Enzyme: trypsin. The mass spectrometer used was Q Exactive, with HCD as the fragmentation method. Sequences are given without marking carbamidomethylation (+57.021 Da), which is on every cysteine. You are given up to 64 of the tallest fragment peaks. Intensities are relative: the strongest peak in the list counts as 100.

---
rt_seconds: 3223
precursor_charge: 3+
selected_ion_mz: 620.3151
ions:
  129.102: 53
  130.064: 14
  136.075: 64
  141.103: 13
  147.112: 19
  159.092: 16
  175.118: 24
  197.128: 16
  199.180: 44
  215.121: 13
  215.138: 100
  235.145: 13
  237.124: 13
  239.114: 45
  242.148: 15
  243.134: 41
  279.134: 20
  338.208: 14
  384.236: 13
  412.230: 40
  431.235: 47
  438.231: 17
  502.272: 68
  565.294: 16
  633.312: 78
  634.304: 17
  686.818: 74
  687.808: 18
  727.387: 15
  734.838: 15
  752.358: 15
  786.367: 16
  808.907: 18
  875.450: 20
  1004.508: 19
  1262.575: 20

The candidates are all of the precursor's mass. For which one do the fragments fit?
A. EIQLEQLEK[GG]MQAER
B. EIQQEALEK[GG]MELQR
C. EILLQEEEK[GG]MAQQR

It is C, EILLQEEEK[GG]MAQQR. Matched b and y ions stand at 4 for A, 3 for B and 10 for C.

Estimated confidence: 0.99
Assigned peaks: {"175.118": "y1", "215.138": "a2", "242.148": "internal LQ", "243.134": "b2", "338.208": "b3-H2O", "431.235": "y3", "438.231": "y6^2", "502.272": "y4", "633.312": "y5", "686.818": "y10-H2O^2", "752.358": "y11^2", "808.907": "y12^2", "875.450": "y6", "1262.575": "y9"}